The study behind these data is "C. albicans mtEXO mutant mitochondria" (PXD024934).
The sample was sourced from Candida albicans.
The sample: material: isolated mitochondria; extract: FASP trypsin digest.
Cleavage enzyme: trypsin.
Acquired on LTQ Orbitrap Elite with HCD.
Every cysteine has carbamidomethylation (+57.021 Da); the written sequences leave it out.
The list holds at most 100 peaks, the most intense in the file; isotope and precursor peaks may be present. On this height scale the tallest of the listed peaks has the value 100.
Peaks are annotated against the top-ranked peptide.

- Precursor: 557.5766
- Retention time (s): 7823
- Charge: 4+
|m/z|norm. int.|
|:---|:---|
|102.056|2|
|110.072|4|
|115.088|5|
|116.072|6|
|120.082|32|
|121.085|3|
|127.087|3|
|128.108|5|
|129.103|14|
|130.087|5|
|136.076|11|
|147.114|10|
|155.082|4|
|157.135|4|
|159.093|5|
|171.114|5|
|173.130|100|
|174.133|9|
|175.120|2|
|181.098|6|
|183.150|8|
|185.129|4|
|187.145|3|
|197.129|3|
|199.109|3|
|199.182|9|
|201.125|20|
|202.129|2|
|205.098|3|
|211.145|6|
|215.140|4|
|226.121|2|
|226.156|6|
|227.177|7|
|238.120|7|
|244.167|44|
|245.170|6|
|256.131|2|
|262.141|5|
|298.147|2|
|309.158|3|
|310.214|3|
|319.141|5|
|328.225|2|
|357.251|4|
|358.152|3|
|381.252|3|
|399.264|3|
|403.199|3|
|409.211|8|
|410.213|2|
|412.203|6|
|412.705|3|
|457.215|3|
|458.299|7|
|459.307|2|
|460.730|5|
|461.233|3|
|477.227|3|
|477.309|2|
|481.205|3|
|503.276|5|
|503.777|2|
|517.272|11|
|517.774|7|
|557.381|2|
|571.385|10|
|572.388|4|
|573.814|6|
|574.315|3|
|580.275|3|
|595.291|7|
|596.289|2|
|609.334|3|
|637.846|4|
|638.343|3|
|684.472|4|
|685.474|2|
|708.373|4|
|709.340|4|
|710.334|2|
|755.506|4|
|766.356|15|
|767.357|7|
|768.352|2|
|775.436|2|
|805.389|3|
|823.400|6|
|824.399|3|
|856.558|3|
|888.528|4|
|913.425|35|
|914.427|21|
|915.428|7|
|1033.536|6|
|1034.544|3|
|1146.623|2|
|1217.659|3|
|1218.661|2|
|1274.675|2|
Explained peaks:
  147.114 y1 +K
  244.167 y2 +P
  357.251 y3 +I
  458.299 y4 +T
  571.385 y5 +I
  684.472 y6 +I
  755.506 y7 +A
  856.558 y8 +T
  477.309 y9++ +P
  595.291 b5
  298.147 b5++
  708.373 b6 +L
  823.400 b7 +D
  412.203 b7++
  460.730 b8++ +P
  1033.536 b9 +L
  517.272 b9++
  1146.623 b10 +L
  573.814 b10++
  1217.659 b11 +A
  609.334 b11++
  1274.675 b12 +G
  637.846 b12++
  129.103 y1-H2O
  130.087 y1-NH3
  226.156 y2-H2O
  226.121 b2-H2O
  805.389 b7-H2O
  403.199 b7-H2O++
  238.120 int GPT-H2O
  256.131 int GPT
  310.214 int IIT-H2O
  328.225 int IIT
  399.264 int TAII
  481.205 int HDLD
  110.072 imm(H)
  245.170 y2 iso1
  412.705 b7++ iso1
  459.307 y4 iso1
  461.233 b8++ iso1
  517.774 b9++ iso1
  572.388 y5 iso1
  574.315 b10++ iso1
  596.289 b5 iso1
  638.343 b12++ iso1
  685.474 y6 iso1
  824.399 b7 iso1
  1034.544 b9 iso1
  1218.661 b11 iso1
Proposed peptide: DKVHDLDPLLAGPTAIITIPK, 0.99
Calculated mass: 2226.2624 Da
Cleavages seen: 16 of 20
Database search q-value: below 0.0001
Organism: Candida albicans
Stretches of unproven order: D1-D5